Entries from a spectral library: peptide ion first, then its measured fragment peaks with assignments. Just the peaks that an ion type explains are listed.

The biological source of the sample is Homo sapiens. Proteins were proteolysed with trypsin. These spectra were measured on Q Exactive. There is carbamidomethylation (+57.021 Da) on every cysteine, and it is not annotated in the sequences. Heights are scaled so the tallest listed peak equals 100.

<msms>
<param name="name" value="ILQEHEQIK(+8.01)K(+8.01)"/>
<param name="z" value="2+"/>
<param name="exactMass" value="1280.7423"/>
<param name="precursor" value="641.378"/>
<m_z>101.071 110.071 137.117 155.127 199.181 227.175 242.150 258.108 291.236 519.289 519.780 584.839 798.475 878.440 927.510</m_z>
<I>31 12 100 42 54 13 15 12 26 28 26 20 20 22 19</I>
<ion>"Q immonium" "H immonium" "y1-H2O" "y1" "a2" "b2" "LQ internal" "QE internal" "y2" "y8-H2O 2+" "y8-NH3 2+" "y9 2+" "y6" "b7" "y7"</ion>
</msms>
Confidence: very high, 99%